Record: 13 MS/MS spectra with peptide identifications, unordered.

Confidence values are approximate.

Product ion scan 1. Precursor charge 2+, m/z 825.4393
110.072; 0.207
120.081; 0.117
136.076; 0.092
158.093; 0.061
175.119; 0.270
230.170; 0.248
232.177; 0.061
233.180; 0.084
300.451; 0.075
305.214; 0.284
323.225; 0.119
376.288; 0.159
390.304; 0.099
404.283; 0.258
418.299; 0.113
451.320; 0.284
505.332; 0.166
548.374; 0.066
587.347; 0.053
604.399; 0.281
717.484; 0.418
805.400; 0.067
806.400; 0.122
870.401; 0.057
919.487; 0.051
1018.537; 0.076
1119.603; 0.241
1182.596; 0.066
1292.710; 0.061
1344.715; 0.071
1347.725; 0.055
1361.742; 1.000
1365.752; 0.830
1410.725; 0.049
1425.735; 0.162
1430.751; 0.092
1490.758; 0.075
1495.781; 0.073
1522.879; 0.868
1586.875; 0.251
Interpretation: [+304.2071]-VTVIPFYM[+15.9949]GM[+15.9949]R
Chance of being right: 0.99
Calculated mass: 1648.8642 Da
Mass error: -0.1 ppm
Cleavages seen: 5 of 10
Order not shown by the fragments: P5-M10
Annotated peaks: 175.119 y1, 404.283 b1, 505.332 b2, 604.399 b3, 717.484 b4, 158.093 y1-NH3, 1182.596 y10-CH4SO, 376.288 a1, 120.081 immonium F, 136.076 immonium Y, 305.214 tag ion

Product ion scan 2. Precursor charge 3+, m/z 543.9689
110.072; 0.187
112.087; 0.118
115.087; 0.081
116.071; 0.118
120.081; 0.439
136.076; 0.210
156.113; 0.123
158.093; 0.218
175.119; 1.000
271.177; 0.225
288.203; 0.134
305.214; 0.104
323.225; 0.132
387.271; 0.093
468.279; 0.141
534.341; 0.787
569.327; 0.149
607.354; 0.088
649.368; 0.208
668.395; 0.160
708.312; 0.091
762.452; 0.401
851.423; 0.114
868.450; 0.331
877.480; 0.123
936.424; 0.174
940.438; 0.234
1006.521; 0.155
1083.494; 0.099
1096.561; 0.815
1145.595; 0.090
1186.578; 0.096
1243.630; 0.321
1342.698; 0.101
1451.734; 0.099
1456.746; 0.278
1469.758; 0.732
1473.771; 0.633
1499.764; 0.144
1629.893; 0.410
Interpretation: [+304.2071]-YREDLDFVLR
Chance of being right: 0.99
Calculated mass: 1628.8847 Da
Mass error: +0.1 ppm
Cleavages seen: 9 of 9
Order not shown by the fragments: none
Annotated peaks: 175.119 y1, 288.203 y2, 387.271 y3, 534.341 y4, 649.368 y5, 762.452 y6, 877.480 y7, 1006.521 y8, 468.279 b1, 868.450 b4, 1096.561 b6, 1243.630 b7, 1342.698 b8, 158.093 y1-NH3, 271.177 y2-NH3, 1145.595 y9-NH3, 607.354 b2-NH3, 851.423 b4-NH3, 1629.893 precursor, 112.087 immonium R-NH3, 120.081 immonium F, 136.076 immonium Y, 305.214 tag ion

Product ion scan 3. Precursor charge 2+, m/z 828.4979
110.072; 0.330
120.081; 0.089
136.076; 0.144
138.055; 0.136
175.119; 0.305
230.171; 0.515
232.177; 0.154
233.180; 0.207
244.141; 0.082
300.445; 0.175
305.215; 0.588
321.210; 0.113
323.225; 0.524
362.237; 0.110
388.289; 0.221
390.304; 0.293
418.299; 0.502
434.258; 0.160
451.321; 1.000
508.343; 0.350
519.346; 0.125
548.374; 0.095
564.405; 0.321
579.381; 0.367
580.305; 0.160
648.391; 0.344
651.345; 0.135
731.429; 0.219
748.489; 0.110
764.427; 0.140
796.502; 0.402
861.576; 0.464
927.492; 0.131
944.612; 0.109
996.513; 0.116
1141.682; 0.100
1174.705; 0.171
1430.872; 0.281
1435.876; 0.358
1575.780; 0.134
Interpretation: [+304.2071]-ITEM[+15.9949]PSIIK[+304.2071]
Chance of being right: 0.99
Calculated mass: 1654.9825 Da
Mass error: -0.7 ppm
Cleavages seen: 6 of 8
Order not shown by the fragments: P5-I7
Annotated peaks: 451.321 y1, 564.405 y2, 861.576 y5, 418.299 b1, 519.346 b2, 648.391 b3, 944.612 y6-CH4SO, 1174.705 y8-CH4SO, 731.429 b4-CH4SO, 1141.682 b8-CH4SO, 390.304 a1, 796.502 precursor-CH4SO++, 305.215 tag ion

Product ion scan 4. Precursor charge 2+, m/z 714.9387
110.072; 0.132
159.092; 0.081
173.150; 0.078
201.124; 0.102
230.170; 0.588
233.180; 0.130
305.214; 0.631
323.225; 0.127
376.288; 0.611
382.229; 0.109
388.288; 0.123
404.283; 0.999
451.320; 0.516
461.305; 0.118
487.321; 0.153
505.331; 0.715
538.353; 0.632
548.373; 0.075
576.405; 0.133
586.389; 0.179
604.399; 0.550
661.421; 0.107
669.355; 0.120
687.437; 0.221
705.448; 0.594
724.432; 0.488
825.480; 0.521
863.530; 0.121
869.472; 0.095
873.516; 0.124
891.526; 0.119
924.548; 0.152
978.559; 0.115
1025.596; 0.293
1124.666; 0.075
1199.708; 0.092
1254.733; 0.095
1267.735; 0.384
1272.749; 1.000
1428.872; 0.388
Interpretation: [+304.2071]-VTVTWSK[+304.2071]
Chance of being right: 0.99
Calculated mass: 1427.8633 Da
Mass error: -0.3 ppm
Cleavages seen: 6 of 6
Order not shown by the fragments: none
Annotated peaks: 451.320 y1, 538.353 y2, 724.432 y3, 825.480 y4, 924.548 y5, 1025.596 y6, 404.283 b1, 505.331 b2, 604.399 b3, 705.448 b4, 891.526 b5, 978.559 b6, 487.321 b2-H2O, 586.389 b3-H2O, 687.437 b4-H2O, 873.516 b5-H2O, 376.288 a1, 576.405 a3, 863.530 a5, 1428.872 precursor, 201.124 internal TV, 159.092 immonium W, 305.214 tag ion

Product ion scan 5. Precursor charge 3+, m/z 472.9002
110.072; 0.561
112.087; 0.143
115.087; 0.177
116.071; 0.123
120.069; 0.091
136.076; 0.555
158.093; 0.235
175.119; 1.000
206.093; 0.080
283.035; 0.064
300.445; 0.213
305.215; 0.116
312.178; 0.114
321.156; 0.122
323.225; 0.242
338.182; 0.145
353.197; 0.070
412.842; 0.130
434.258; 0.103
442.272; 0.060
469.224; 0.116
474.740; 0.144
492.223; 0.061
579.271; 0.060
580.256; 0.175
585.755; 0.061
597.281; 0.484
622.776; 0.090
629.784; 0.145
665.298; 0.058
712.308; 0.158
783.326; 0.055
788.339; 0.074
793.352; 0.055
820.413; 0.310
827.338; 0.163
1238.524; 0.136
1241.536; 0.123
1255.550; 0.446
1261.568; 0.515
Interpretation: [+304.2071]-ERDDQMYR
Chance of being right: 0.99
Calculated mass: 1415.6788 Da
Mass error: -0.0 ppm
Cleavages seen: 7 of 7
Order not shown by the fragments: none
Annotated peaks: 175.119 y1, 338.182 y2, 469.224 y3, 597.281 y4, 712.308 y5, 827.338 y6, 492.223 y7++, 434.258 b1, 353.197 b3++, 820.413 b4, 474.740 b5++, 158.093 y1-NH3, 321.156 y2-NH3, 579.271 y4-H2O, 580.256 y4-NH3, 112.087 immonium R-NH3, 136.076 immonium Y, 305.215 tag ion

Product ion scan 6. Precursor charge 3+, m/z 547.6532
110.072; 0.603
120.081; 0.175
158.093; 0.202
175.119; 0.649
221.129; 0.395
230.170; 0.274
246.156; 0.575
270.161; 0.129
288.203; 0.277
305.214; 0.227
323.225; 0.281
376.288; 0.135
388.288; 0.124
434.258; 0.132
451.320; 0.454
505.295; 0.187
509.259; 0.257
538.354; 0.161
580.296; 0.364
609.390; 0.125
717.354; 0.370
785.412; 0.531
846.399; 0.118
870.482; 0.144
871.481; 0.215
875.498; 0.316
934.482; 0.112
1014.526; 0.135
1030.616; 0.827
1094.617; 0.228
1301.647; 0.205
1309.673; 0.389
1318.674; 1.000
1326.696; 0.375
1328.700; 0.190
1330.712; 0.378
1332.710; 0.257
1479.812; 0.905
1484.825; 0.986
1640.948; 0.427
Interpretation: [+304.2071]-EALEK[+304.2071]SEAR
Chance of being right: 0.90
Calculated mass: 1639.9390 Da
Mass error: -0.8 ppm
Cleavages seen: 4 of 8
Order not shown by the fragments: L3-E7
Annotated peaks: 175.119 y1, 246.156 y2, 434.258 b1, 505.295 b2, 158.093 y1-NH3, 1640.948 precursor, 305.214 tag ion

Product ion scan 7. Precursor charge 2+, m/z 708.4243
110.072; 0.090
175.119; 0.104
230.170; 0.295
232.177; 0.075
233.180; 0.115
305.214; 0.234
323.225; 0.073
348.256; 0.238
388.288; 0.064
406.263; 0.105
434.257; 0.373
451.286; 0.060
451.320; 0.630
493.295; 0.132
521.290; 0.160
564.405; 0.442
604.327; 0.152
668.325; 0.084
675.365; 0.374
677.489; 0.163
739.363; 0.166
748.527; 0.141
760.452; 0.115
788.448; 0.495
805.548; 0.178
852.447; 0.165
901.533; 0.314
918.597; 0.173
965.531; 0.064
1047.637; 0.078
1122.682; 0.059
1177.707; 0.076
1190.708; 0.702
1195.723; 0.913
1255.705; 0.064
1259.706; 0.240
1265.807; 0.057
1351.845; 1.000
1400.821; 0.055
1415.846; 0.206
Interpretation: [+304.2071]-ESM[+15.9949]AIIK[+304.2071]
Chance of being right: 0.99
Calculated mass: 1414.8351 Da
Mass error: -0.7 ppm
Cleavages seen: 6 of 6
Order not shown by the fragments: none
Annotated peaks: 451.320 y1, 564.405 y2, 677.489 y3, 748.527 y4, 434.257 b1, 521.290 b2, 668.325 b3, 739.363 b4, 852.447 b5, 965.531 b6, 918.597 y6-CH4SO, 604.327 b3-CH4SO, 675.365 b4-CH4SO, 788.448 b5-CH4SO, 901.533 b6-CH4SO, 406.263 a1, 493.295 a2, 1415.846 precursor, 305.214 tag ion

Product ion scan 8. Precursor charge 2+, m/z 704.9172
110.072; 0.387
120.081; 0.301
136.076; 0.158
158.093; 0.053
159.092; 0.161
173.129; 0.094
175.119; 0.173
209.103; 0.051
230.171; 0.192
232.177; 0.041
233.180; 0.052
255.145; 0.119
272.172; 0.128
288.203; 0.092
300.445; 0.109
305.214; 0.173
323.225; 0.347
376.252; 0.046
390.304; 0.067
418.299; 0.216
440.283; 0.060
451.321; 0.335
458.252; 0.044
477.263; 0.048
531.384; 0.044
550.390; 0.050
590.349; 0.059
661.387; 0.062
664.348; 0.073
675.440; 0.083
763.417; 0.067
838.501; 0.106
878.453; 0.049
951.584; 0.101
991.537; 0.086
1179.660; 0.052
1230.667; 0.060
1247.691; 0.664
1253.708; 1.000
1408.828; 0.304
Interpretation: [+304.2071]-LLSGYLWPR
Chance of being right: 0.99
Calculated mass: 1407.8199 Da
Mass error: -0.0 ppm
Cleavages seen: 7 of 8
Order not shown by the fragments: S3-G4
Annotated peaks: 175.119 y1, 272.172 y2, 458.252 y3, 878.453 y7, 991.537 y8, 418.299 b1, 531.384 b2, 675.440 b4, 838.501 b5, 951.584 b6, 158.093 y1-NH3, 255.145 y2-NH3, 390.304 a1, 1408.828 precursor, 136.076 immonium Y, 159.092 immonium W, 305.214 tag ion

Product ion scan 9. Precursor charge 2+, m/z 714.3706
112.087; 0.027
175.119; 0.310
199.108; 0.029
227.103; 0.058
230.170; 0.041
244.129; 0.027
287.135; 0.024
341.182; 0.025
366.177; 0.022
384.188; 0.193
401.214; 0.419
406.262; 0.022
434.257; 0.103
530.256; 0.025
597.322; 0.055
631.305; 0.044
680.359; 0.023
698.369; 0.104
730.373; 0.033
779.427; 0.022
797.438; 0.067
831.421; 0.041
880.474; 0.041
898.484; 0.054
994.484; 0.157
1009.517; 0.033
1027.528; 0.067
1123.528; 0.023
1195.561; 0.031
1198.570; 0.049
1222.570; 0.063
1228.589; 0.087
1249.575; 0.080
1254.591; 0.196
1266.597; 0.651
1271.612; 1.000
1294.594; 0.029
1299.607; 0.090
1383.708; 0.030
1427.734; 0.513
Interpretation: [+304.2071]-EYTVTEPER
Chance of being right: 0.99
Calculated mass: 1426.7265 Da
Mass error: +0.1 ppm
Cleavages seen: 7 of 8
Order not shown by the fragments: P7-E8
Annotated peaks: 175.119 y1, 401.214 y3, 530.256 y4, 631.305 y5, 730.373 y6, 831.421 y7, 994.484 y8, 434.257 b1, 597.322 b2, 698.369 b3, 797.438 b4, 898.484 b5, 1027.528 b6, 287.135 y2-NH3, 384.188 y3-NH3, 680.359 b3-H2O, 779.427 b4-H2O, 880.474 b5-H2O, 1009.517 b6-H2O, 406.262 a1, 1427.734 precursor, 112.087 immonium R-NH3

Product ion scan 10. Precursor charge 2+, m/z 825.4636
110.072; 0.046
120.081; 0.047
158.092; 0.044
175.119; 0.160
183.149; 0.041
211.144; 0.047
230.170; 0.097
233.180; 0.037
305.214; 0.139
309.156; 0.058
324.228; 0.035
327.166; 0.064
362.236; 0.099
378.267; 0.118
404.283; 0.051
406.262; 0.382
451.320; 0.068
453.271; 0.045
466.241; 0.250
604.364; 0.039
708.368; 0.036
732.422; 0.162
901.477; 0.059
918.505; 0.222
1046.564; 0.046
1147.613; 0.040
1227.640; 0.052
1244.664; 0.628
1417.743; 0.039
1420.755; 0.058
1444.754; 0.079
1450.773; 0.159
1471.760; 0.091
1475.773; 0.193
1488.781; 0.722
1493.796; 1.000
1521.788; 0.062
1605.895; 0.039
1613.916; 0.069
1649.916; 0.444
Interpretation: [+304.2071]-TPTQPLLESGFR
Chance of being right: 0.99
Calculated mass: 1648.9109 Da
Mass error: +1.1 ppm
Cleavages seen: 7 of 11
Order not shown by the fragments: P5-L6, L7-E8, S9-F11
Annotated peaks: 175.119 y1, 466.241 y4, 708.368 y6, 918.505 y8, 1046.564 y9, 1147.613 y10, 1244.664 y11, 406.262 b1, 604.364 b3, 732.422 b4, 158.092 y1-NH3, 901.477 y8-NH3, 1227.640 y11-NH3, 378.267 a1, 1649.916 precursor, 309.156 internal PTQ-H2O, 324.228 internal PLL, 327.166 internal PTQ, 453.271 internal PLLE, 120.081 immonium F, 305.214 tag ion

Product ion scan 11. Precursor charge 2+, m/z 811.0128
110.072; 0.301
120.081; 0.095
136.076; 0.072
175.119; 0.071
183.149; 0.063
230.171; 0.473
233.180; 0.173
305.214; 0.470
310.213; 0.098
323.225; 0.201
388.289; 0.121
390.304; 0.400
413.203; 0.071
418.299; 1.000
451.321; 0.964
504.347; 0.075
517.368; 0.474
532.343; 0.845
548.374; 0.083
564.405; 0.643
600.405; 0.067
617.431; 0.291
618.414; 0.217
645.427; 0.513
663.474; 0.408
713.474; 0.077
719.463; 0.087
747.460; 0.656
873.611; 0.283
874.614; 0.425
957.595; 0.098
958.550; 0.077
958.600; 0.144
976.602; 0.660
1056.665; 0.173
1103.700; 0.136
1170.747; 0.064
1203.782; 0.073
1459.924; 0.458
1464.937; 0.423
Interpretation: [+304.2071]-LNIPTDVLK[+304.2071]
Chance of being right: 0.99
Calculated mass: 1620.0107 Da
Mass error: +0.2 ppm
Cleavages seen: 6 of 8
Order not shown by the fragments: P4-D6
Annotated peaks: 451.321 y1, 564.405 y2, 663.474 y3, 976.602 y6, 418.299 b1, 532.343 b2, 645.427 b3, 958.550 b6, 958.600 y6-H2O, 390.304 a1, 504.347 a2, 617.431 a3, 413.203 internal PTDV, 305.214 tag ion

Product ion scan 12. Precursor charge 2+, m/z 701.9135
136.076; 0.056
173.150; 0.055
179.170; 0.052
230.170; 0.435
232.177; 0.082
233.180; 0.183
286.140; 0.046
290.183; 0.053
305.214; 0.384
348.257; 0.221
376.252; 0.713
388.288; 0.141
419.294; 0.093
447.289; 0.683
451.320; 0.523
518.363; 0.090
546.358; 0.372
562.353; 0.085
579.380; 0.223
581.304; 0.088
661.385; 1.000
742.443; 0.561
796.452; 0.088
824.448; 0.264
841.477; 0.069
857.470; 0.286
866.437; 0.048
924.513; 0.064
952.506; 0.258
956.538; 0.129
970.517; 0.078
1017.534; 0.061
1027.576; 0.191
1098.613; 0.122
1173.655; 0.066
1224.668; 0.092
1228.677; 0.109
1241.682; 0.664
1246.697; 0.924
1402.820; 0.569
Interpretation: [+304.2071]-AAVDYQK[+304.2071]
Chance of being right: 0.99
Calculated mass: 1401.8113 Da
Mass error: +0.8 ppm
Cleavages seen: 6 of 6
Order not shown by the fragments: none
Annotated peaks: 451.320 y1, 579.380 y2, 742.443 y3, 857.470 y4, 956.538 y5, 1027.576 y6, 376.252 b1, 447.289 b2, 546.358 b3, 661.385 b4, 824.448 b5, 952.506 b6, 562.353 y2-NH3, 348.257 a1, 419.294 a2, 518.363 a3, 796.452 a5, 924.513 a6, 1402.820 precursor, 286.140 internal AVD, 136.076 immonium Y, 305.214 tag ion

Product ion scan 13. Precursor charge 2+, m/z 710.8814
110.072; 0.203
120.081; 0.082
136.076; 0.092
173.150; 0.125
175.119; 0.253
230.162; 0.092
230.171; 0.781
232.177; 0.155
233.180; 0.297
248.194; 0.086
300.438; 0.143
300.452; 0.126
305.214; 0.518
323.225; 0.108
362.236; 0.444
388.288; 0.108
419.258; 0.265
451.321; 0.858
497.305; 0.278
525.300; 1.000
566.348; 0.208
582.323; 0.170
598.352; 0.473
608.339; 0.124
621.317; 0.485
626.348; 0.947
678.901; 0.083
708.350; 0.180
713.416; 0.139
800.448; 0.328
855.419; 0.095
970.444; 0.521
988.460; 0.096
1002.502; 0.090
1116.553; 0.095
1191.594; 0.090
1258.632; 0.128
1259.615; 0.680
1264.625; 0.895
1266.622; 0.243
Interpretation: [+304.2071]-NSDSFDK[+304.2071]
Chance of being right: 0.95
Calculated mass: 1419.7491 Da
Mass error: -0.6 ppm
Cleavages seen: 5 of 6
Order not shown by the fragments: S2-D3
Annotated peaks: 451.321 y1, 566.348 y2, 713.416 y3, 800.448 y4, 1002.502 y6, 419.258 b1, 621.317 b3, 708.350 b4, 855.419 b5, 970.444 b6, 120.081 immonium F, 305.214 tag ion

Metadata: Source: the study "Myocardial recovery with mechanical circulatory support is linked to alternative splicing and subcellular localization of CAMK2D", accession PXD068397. Taxonomy: Homo sapiens. The digestion used trypsin. Mass spectrometer used: Q Exactive HF-X. Charge deconvolution was applied to those fragments whose charge was readable.